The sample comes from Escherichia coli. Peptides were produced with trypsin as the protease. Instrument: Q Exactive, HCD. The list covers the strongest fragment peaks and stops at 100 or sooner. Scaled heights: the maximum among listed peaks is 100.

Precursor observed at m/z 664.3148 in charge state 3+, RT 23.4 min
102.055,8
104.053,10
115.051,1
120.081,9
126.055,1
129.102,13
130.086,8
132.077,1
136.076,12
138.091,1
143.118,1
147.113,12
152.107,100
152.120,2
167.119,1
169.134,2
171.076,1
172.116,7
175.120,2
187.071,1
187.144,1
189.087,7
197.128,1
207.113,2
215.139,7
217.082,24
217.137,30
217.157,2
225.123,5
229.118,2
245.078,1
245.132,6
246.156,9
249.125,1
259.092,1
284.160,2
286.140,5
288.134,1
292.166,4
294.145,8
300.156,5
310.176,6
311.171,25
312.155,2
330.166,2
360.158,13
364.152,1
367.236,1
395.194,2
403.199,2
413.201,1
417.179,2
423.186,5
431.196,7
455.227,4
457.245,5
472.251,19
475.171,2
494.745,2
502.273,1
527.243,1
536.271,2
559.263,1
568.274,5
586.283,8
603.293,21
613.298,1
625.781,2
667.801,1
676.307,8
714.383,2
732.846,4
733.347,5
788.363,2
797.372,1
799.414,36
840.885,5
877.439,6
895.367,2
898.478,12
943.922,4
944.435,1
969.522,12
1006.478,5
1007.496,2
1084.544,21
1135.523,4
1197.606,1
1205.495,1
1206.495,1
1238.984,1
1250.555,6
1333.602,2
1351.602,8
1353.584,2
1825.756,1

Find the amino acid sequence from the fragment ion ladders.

Precursor record: m/z 664.3148 | charge 3+ | neutral mass 1989.923 Da.

The y-ion series, read from the C-terminus, with a start of 19.018 (water plus a proton):
y1 147.113: +128.095 = K
y2 310.176: +163.063 = Y
y3 457.245: +147.069 = F
y4 586.283: +129.038 = E
y5 714.383: +128.100 = K
y6 877.439: +163.056 = Y
y7 1006.478: +129.039 = E
y8 1135.523: +129.045 = E
y9 1250.555: +115.032 = D
y10 1351.602: +101.047 = T
From the last y ion to the whole peptide (MH+): 639.33 = a gap, left open

Reading the b ions from the N-terminus, with a proton (1.007) as the start:
b ion 311.171: +310.164 = a gap, left open
b ion 527.243: +216.072 = possibly D + T, or E + S

Given the precursor mass, the b ion at 527.243 and the y ion at 1351.602 break bonds that are 113.09 apart: L/I

Partial sequence: (310.164 Da)(216.072 Da)LTDEEYKEFYK. Mass does not tell L from I, so L stands for either.

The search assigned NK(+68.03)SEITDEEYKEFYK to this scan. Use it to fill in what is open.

NK(+68.03) accounts for the 310.164 gap (calc. 310.164).
SE accounts for the 216.072 gap (calc. 216.075).
Calculated mass 1989.921 Da; observed 1989.923 Da.

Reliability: very high
Fragment annotation: 102.06 -> Imm-E; 120.08 -> Imm-F; 129.10 -> y1-H2O; 130.09 -> y1-NH3; 136.08 -> Imm-Y; 147.11 -> y1; 292.17 -> y2-H2O; 294.15 -> b2-NH3; 310.18 -> y2; 311.17 -> b2; 312.16 -> b5-NH3²⁺; 330.17 -> internal SEI; 395.19 -> internal K(+68.03)SE-H2O; 413.20 -> internal K(+68.03)SE; 457.25 -> y3; 494.75 -> y7-H2O²⁺; 527.24 -> b4; 559.26 -> y8-H2O²⁺; 568.27 -> y8²⁺; 586.28 -> y4; 625.78 -> y9²⁺; 667.80 -> y10-NH3²⁺; 676.31 -> y10²⁺; 714.38 -> y5; 732.85 -> y11²⁺; 733.35 -> y11²⁺+i; 788.36 -> y12-H2O²⁺; 797.37 -> y12²⁺; 840.89 -> y13²⁺; 877.44 -> y6; 1006.48 -> y7; 1135.52 -> y8; 1250.56 -> y9; 1333.60 -> y10-H2O; 1351.60 -> y10